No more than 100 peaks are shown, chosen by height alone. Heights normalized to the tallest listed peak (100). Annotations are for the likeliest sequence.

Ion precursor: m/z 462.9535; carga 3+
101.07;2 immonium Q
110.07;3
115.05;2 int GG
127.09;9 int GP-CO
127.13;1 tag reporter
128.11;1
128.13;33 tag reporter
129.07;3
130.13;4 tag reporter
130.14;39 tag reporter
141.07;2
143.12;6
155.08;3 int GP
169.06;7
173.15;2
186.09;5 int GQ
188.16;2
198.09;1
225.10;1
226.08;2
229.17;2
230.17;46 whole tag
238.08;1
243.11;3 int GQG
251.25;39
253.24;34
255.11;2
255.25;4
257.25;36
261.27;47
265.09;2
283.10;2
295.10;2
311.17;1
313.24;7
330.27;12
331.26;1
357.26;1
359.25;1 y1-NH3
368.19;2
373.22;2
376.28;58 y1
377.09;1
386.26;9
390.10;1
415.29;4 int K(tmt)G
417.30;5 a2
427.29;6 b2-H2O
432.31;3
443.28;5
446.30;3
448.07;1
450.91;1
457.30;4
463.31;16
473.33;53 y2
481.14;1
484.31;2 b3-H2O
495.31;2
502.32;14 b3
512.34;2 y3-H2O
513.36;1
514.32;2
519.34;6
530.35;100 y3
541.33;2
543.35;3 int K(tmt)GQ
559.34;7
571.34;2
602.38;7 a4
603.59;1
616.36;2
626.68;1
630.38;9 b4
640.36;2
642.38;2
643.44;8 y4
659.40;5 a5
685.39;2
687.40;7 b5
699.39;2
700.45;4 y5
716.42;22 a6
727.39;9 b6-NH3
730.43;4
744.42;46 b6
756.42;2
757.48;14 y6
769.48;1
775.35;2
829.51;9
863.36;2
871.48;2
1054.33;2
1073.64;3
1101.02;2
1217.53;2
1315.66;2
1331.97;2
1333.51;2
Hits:
* SK(tmt)GQGGIGPK(tmt) [99%]
Mods: a TMT 6/10/11-plex tag on K2 and a TMT 6/10/11-plex tag on K10
Calculated monoisotopic mass: 1385.8396 Da
Precursor error: -0.7 ppm
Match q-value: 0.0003
Species: Mytilus galloprovincialis
Neutral mass: 1385.839 Da

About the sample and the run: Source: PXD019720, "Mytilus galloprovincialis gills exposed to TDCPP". The sample was sourced from Mytilus galloprovincialis. The proteins had been digested by trypsin. The instrument used was LTQ Orbitrap Elite.